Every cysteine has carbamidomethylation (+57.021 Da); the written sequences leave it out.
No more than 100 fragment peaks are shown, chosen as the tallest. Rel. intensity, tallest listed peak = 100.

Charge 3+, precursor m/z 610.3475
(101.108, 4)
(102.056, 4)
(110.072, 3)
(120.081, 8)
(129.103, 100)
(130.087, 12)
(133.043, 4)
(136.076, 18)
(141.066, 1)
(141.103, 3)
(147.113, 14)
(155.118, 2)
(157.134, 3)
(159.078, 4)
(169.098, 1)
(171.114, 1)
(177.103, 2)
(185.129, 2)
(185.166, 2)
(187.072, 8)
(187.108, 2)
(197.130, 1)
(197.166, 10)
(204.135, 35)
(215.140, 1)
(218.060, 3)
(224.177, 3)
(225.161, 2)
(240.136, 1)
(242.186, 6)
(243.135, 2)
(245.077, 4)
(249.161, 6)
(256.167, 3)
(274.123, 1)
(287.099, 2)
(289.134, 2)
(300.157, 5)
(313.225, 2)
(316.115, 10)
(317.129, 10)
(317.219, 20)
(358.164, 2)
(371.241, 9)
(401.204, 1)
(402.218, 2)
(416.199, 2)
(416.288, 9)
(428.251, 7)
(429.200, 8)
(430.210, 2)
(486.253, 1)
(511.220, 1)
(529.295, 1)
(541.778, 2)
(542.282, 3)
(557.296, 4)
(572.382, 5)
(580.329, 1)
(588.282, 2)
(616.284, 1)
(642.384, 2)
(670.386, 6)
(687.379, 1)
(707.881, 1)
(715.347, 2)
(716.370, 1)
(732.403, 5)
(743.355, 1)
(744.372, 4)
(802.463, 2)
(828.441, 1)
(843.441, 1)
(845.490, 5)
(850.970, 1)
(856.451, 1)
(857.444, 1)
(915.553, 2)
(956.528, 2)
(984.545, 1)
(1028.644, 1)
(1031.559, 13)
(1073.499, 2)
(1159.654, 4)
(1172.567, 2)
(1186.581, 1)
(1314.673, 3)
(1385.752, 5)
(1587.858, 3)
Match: KLADELKGELCGVVLGK
How sure: confident
Modified residues: only the fixed ones
Molecular formula: C80H141N21O25S
Calculated mass: 1828.0128 Da
Intensity explained: 69%
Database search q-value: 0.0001
Protein: Electron transfer flavoprotein subunit alpha (HMPREF9195_00090, A0AA87NNY1)
Position in protein: 38-54
Observed mass: 1828.021 Da
Peak identities: 129.103: y1-H2O, 204.135: y2, 317.219: y3, 147.113: y1, 1031.559: y10, 130.087: y1-NH3, 317.129: int CGV, 316.115: int ADE, 416.288: y4, 429.200: int LADE, 428.251: b4, 242.186: b2, 670.386: b6, 845.490: y8, 732.403: y7, 572.382: y6, 300.157: int LAD, 101.108: a1, 1159.654: y11, 102.056: immonium E, 133.043: immonium C(cam), 557.296: b5, 224.177: b2-H2O, 1314.673: b12, 256.167: int GVV, 1587.858: y15, 430.210: int LCGV, 225.161: b2-NH3, 642.384: a6, 313.225: b3, 187.108: y2-NH3, 358.164: int DEL, 416.199: int CGVV, 956.528: y9-H2O, 580.329: y11^2, 984.545: b9, 850.970: y16^2

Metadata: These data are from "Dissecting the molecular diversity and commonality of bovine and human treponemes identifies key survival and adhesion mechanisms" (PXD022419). Recorded for this sample: organism: Treponema sp. T19; material: cell pellet. Digestion enzyme: trypsin. Mass spectrometer used: Q Exactive.